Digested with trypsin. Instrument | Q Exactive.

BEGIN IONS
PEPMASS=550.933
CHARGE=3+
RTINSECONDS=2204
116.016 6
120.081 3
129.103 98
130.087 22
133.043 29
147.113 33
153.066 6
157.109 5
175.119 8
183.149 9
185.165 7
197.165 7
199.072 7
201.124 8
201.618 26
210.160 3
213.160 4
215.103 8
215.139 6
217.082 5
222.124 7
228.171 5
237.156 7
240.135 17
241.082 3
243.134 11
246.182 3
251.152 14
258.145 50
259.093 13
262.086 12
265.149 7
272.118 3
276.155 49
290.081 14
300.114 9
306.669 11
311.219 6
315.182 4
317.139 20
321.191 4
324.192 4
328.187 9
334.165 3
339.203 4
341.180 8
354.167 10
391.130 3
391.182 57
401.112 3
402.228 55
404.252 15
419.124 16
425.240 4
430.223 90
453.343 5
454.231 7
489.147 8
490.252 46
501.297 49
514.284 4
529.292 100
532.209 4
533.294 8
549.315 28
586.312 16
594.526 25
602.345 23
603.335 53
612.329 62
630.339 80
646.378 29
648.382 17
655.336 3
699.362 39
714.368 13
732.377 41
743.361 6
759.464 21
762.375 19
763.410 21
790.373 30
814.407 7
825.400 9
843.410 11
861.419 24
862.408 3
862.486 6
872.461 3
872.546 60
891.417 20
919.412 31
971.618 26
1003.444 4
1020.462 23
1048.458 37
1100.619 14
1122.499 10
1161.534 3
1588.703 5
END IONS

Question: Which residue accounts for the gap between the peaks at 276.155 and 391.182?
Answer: A gap of 115.027 fits aspartate (D), residue mass 115.027.

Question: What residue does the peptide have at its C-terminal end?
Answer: K = lysine.

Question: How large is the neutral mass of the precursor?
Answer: Neutral mass = 3 × (m/z − 1.00728) = 1649.777 Da.

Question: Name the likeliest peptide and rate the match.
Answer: RC[Carbamidomethyl]IVTC[Carbamidomethyl]EELVDEK
Probability: 0.99
Runners-up: none close

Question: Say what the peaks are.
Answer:
  529.292 b4
  129.103 y1-H2O
  430.223 b3
  630.339 b5
  612.329 b5-H2O
  391.182 y3
  402.228 a3
  603.335 y5
  258.145 y2-H2O
  276.155 y2
  501.297 a4
  490.252 y4
  732.377 y6
  1048.458 b8
  147.113 y1
  919.412 b7
  790.373 b6
  133.043 imm. C(cam)
  861.419 y7
  1020.462 a8
  602.345 a5
  130.087 y1-NH3
  317.139 b2
  891.417 a7
  762.375 a6
  586.312 y5-NH3
  419.124 int C[Carbamidomethyl]EE
  290.081 int C[Carbamidomethyl]E
  714.368 y6-H2O
  259.093 int EE
  262.086 int TC[Carbamidomethyl]
  306.669 b5-H2O^2
  243.134 int EL
  843.410 y7-H2O
  1122.499 y9
  328.187 int LVD
  300.114 b2-NH3
  201.124 int VT
  215.103 int VD
  185.165 int IV-CO
  265.149 b4^2
  215.139 int EL-CO
  532.209 int C[Carbamidomethyl]EEL
  213.160 int IV
  1003.444 y8-H2O
  391.130 int TC[Carbamidomethyl]E
  241.082 int EE-H2O
  1161.534 b9
  401.112 int C[Carbamidomethyl]EE-H2O
Further peaks fit a co-eluting peptide: KVLILESAVK [z=2] - b2 228.171, y2 246.182, y4 404.252, y5 533.294, y6 646.378, y7 759.464, y8 872.546, y9 971.618